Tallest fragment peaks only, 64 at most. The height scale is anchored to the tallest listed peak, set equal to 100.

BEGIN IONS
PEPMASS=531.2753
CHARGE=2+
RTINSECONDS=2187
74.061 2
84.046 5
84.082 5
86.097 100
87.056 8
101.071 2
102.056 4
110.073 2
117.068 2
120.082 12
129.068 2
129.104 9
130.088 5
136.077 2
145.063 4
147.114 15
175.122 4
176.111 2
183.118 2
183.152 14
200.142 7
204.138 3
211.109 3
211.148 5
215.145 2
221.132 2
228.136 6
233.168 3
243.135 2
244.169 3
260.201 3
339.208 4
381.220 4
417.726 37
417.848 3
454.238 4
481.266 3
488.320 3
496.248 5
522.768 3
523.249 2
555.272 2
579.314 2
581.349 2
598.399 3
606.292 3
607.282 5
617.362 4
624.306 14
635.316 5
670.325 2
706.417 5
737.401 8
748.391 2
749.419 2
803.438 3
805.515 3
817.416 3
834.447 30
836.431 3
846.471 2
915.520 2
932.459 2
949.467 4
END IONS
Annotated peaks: 147.11 y1, 617.36 y5, 803.44 y6, 145.06 b2, 129.10 y1-18, 130.09 y1-17, 117.07 a2, 84.05 immonium E-18, 84.08 immonium K-17, 86.10 immonium L/I, 87.06 immonium N, 102.06 immonium E
Peptide call: SGNWEELVK (confidence 40%)
Neutral mass: 1060.536 Da

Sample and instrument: Source species: Homo sapiens. The proteins were cleaved with trypsin. How were the spectra acquired? On Q Exactive, using HCD.